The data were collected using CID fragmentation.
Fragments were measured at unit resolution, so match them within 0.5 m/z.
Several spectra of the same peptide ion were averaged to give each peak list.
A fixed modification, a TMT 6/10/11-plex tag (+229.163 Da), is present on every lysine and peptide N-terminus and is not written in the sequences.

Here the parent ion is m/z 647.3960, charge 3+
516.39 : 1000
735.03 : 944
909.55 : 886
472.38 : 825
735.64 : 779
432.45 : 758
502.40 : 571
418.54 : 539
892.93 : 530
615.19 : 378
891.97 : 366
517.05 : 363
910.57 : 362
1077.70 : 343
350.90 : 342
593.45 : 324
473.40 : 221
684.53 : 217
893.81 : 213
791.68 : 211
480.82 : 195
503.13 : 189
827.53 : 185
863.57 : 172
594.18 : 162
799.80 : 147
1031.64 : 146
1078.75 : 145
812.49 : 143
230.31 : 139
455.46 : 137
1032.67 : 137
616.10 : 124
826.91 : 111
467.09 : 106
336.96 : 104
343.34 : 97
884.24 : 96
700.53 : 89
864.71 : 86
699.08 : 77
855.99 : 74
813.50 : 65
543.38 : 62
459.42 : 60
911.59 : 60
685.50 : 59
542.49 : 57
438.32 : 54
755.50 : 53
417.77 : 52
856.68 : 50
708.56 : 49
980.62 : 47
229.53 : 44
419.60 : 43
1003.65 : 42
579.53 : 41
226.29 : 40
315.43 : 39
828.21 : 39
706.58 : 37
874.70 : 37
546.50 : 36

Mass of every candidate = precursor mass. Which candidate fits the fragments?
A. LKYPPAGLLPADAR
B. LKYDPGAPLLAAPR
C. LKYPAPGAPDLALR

It is C, LKYPAPGAPDLALR.

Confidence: 99%
Matched peaks: a1 at 315.43, b1 at 343.34, b2++ at 350.90, b3++ at 432.45, y9++ at 455.46, y4 at 472.38, y4 iso1 at 473.40, b4++ at 480.82, b5++ at 516.39, b7++ at 593.45, y6 at 684.53, y6 iso1 at 685.50, b2 at 700.53, b10++ at 735.03, y7 at 755.50, b11++ at 791.68, y13++ at 799.80, y8 at 812.49, y8 iso1 at 813.50, b12++ at 826.91, b3 at 863.57, b3 iso1 at 864.71, b13-H2O++ at 874.70, y9 at 909.55, y9 iso1 at 910.57, y10 at 980.62, b5 at 1031.64, y11 at 1077.70, y11 iso1 at 1078.75